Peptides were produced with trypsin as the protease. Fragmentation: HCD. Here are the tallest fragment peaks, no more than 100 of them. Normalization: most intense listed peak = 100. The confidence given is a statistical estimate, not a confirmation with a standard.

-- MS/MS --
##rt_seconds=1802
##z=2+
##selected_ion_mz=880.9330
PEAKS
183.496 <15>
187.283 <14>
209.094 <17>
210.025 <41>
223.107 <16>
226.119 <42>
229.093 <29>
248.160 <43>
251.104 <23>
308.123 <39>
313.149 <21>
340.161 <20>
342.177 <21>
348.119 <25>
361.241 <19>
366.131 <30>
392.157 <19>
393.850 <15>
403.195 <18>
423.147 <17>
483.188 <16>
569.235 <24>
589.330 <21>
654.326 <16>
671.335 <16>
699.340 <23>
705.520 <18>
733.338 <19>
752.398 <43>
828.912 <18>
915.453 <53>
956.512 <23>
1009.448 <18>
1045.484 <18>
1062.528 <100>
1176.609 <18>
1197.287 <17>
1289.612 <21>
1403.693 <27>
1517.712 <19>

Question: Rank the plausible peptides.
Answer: {"DKNNNIFYYNNLTK": "99%"}

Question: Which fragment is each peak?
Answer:
226.12,b2-H2O
229.09,int NN
248.16,y2
340.16,b3-H2O
342.18,int NNI
361.24,y3
392.16,int YNN
569.24,b5-NH3
589.33,y5
699.34,b6
752.40,y6
915.45,y7
1045.48,y8-NH3
1062.53,y8
1403.69,y11
1517.71,y12

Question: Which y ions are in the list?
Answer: y2, y3, y5, y6, y7, y8, y11 and y12.